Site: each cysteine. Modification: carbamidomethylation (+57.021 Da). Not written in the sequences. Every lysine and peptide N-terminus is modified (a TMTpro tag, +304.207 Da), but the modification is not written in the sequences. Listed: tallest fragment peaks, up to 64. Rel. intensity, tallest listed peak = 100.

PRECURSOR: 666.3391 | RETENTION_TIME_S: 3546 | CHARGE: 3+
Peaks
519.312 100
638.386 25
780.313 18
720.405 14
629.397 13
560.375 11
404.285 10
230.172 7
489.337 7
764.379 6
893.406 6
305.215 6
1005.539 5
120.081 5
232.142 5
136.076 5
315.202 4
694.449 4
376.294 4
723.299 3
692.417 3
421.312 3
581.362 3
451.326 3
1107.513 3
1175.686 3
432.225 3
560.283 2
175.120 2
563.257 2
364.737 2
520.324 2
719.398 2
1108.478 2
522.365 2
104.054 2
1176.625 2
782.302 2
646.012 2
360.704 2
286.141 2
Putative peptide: ALACVADVLGCMAEGR
Posterior probability: 0.99
Mods: only the fixed ones | Chemical formula: C76[13C]7H142N22[15N]2O26S3 | Error: +4.5 ppm | Share of listed intensity explained: 29% | Bonds covered: 12 of 15 | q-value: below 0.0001 | Stretches of unproven order: A1-L2, V5-A6, A13-E14
Interpreted peaks: 175.12 [y1]; 232.14 [y2]; 432.23 [y4]; 563.26 [y5]; 723.30 [y6]; 780.31 [y7]; 893.41 [y8]; 1107.51 [y10]; 489.34 [b2]; 560.38 [b3]; 720.41 [b4]; 1005.54 [b7]; 286.14 [internal-VAD]; 104.05 [imm M]; 305.22 [whole tag]

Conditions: Species of origin: Mus musculus. Experimental condition: material: medial prefrontal cortex. The enzyme used for digestion was trypsin. The data come from Orbitrap Fusion Lumos.